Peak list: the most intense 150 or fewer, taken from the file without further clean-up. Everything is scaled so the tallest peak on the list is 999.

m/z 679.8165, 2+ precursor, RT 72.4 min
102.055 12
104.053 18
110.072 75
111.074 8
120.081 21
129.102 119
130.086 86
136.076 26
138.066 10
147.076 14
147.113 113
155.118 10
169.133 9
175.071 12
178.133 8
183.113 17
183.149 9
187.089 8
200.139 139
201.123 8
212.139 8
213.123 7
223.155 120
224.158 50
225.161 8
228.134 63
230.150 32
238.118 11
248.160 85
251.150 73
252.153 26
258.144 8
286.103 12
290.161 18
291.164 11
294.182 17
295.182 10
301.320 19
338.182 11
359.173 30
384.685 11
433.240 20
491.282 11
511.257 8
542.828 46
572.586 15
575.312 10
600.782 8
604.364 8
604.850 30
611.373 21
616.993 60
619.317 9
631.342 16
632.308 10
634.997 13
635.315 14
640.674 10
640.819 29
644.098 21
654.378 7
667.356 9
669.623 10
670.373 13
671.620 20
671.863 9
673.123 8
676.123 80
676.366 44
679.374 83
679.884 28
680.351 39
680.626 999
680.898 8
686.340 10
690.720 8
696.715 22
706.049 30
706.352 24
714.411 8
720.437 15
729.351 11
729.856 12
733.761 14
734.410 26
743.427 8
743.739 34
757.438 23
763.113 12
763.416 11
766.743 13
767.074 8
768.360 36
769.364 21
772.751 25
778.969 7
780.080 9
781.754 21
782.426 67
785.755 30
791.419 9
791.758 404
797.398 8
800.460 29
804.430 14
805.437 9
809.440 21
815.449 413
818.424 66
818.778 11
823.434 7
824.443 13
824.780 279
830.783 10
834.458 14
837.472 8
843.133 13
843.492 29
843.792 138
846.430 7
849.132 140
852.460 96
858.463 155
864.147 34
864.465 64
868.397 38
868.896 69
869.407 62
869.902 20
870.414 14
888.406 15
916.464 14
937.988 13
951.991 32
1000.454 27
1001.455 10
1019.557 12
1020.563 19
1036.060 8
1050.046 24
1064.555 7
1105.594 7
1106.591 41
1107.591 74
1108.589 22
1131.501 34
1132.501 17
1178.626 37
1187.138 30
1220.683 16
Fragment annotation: 147.11 = y1 | 248.16 = y2 | 433.24 = y4 | 635.32 = y6 | 706.35 = y7 | 1000.45 = y9 | 1131.50 = y10 | 228.13 = b2 | 359.17 = b3 | 129.10 = y1-H2O | 130.09 = y1-NH3 | 230.15 = y2-H2O | 200.14 = a2 | 104.05 = Imm-M | 136.08 = Imm-Y | 1001.46 = y9 13C | 1132.50 = y10 13C
Candidates, best first:
- NIMMYACVNATK: near certain
Modified residues: none | Chemical formula: C57H95N15O17S3 | Error: -0.6 ppm | Explained intensity: 14% | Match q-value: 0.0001 | Source protein: DmX-like protein 2 (Dmxl2, Q8BPN8) | Position in protein: 561-572 | Stretches of unproven order: N1-I2, M4-Y5, C7-V8, N9-A10

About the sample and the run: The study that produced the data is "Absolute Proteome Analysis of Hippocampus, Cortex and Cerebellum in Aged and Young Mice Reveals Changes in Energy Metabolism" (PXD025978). In terms of species, the sample is from Mus musculus. Experimental condition: strain: C57BL/10J; extract: SDS lysate, MED FASP LysC and trypsin digest. Protease for the digest: trypsin. Spectra from Q Exactive HF, fragmentation method HCD.